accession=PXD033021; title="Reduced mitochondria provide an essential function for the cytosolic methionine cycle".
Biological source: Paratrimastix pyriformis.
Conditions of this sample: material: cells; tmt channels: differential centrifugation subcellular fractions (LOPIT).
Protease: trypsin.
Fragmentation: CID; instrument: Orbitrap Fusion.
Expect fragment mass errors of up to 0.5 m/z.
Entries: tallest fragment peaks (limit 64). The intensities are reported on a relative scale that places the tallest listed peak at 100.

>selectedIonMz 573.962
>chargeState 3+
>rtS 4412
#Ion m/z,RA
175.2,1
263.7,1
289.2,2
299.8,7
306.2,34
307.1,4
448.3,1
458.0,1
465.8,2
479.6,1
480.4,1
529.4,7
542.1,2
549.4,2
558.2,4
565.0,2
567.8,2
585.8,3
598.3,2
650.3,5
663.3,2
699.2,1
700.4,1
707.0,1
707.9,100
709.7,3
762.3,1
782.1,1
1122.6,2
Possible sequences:
1. (+229.16)-RPDC(+57.02)TVVIEDMR (confidence 99%)
Modified residues: a TMT 6/10/11-plex tag on the N-terminus and carbamidomethylation on C4
Molecular formula: C68[13C]4H123N20[15N]O23S2
Calculated monoisotopic mass: 1718.8647 Da
From protein: Serine/threonine-protein kinase Chk2 (PAPYR_4297, A0ABQ8UQF8)
Location: 55-66
Species: Paratrimastix pyriformis
Residues the ladder does not order: R1-D3, C4-V7, M11-R12
Ion assignments:
y(2)-NH3+	289.2
b(3)++	299.8
y(2)+	306.2
b(7)++	529.4
b(8)++	585.8
b(3)+	598.3
b(9)++	650.3
y(5)+	663.3
b(10)++	707.9
y(9)+	1122.6